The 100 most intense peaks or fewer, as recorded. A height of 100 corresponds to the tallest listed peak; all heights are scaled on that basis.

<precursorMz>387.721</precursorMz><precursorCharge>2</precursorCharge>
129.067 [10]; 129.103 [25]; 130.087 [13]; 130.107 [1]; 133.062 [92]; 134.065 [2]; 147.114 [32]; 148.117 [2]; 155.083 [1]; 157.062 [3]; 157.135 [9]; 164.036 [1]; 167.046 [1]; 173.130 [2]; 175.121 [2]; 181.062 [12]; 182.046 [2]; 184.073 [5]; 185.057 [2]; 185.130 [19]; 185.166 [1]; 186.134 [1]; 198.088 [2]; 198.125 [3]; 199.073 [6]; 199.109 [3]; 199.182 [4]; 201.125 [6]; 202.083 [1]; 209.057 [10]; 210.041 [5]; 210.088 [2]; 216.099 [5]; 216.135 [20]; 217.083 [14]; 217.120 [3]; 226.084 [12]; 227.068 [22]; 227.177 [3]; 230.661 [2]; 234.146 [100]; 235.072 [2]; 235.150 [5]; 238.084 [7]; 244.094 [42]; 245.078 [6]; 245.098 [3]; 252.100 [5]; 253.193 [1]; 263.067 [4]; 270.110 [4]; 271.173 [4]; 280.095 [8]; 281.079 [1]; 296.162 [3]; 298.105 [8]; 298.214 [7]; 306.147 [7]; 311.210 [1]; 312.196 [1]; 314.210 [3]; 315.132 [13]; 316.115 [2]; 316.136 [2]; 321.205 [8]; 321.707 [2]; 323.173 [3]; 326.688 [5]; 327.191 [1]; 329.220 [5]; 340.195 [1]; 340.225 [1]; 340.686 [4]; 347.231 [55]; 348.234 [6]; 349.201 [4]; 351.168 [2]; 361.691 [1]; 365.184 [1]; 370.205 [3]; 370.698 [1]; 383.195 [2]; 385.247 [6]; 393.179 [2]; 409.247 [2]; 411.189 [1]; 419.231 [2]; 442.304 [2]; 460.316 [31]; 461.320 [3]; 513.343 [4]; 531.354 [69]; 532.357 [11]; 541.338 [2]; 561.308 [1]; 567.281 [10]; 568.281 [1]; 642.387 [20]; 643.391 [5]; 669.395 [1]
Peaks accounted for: 147.114 y1 +K, 234.146 y2 +S, 347.231 y3 +L, 460.316 y4 +L, 230.661 y4++, 531.354 y5 +A, 244.094 b2 +DQ, 315.132 b3 +A, 129.103 y1-H2O, 130.087 y1-NH3, 216.135 y2-H2O, 217.120 y2-NH3, 329.220 y3-H2O, 442.304 y4-H2O, 513.343 y5-H2O, 642.387 y6-NH3, 321.205 y6-H2O++, 226.084 b2-H2O, 227.068 b2-NH3, 298.105 b3-NH3, 411.189 b4-NH3, 216.099 a2, 157.135 internal AL-CO, 173.130 internal LS-CO, 185.130 internal AL, 199.182 internal LL-CO, 201.125 internal LS, 227.177 internal LL, 298.214 internal ALL, 314.210 internal LLS, 385.247 internal ALLS, 130.107 y1-H2O isotope, 148.117 y1 isotope, 186.134 internal AL isotope, 235.150 y2 isotope, 245.098 b2 isotope, 316.136 b3 isotope, 321.707 y6-H2O++ isotope, 348.234 y3 isotope, 461.320 y4 isotope, 532.357 y5 isotope, 643.391 y6-NH3 isotope
Suggested sequence: DQALLSK [high]
Modified residues: none
Elemental formula: C33H59N9O12
Monoisotopic mass: 773.4283 Da
Backbone bonds with an ion: 5 of 6
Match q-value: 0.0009
Measured neutral mass: 773.427 Da

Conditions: Digestion enzyme: trypsin. MS2 spectra: HCD, acquired on Orbitrap Exploris 480.